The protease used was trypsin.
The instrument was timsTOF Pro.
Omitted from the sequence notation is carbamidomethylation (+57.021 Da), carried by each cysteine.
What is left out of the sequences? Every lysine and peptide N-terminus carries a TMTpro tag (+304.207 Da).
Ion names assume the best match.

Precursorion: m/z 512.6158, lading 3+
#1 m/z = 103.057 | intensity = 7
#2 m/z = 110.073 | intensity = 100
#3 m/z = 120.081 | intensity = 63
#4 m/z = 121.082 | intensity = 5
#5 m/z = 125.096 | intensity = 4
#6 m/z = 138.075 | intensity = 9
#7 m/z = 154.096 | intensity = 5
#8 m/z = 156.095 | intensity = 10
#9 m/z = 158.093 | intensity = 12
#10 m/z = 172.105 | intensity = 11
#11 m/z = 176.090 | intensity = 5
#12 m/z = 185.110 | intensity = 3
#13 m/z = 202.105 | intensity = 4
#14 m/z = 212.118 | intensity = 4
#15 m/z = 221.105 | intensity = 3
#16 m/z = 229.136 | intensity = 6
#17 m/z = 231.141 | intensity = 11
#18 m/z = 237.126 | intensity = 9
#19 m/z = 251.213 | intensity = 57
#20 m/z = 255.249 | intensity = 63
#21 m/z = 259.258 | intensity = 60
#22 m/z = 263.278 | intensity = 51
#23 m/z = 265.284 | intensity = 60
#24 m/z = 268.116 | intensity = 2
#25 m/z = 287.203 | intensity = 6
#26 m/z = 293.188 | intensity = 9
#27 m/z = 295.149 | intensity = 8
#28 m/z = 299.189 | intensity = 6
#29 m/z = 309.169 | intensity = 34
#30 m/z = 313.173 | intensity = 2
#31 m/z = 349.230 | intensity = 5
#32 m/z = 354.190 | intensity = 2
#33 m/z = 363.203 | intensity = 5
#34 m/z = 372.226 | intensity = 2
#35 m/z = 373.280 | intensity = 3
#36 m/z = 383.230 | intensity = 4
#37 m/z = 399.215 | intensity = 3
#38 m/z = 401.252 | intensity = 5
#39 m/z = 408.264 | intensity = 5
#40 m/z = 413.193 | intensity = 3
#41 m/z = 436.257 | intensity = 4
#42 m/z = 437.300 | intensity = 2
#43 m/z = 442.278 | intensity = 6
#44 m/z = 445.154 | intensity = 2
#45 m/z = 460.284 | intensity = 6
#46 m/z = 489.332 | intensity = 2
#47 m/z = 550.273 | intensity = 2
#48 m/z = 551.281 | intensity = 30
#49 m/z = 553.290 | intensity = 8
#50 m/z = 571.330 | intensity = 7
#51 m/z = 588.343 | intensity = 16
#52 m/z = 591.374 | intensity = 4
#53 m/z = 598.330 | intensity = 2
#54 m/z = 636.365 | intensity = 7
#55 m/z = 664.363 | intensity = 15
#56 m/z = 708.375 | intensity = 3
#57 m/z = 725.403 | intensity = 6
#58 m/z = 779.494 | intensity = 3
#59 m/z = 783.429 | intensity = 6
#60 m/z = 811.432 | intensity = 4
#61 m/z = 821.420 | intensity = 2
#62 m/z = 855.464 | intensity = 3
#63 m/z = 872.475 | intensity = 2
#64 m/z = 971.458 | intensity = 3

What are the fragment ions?
110.07 immonium H, 120.08 immonium F, 158.09 y1-NH3, 363.20 y6²⁺, 372.23 y3-NH3, 408.26 a1, 413.19 int FHQ, 436.26 b1, 442.28 y4-H2O, 460.28 y4, 551.28 b2, 588.34 y5, 636.37 a3, 664.36 b3, 708.38 y6-NH3, 725.40 y6, 811.43 b4, 872.48 y7

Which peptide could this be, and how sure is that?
{"MDLFHQALTR": 0.99}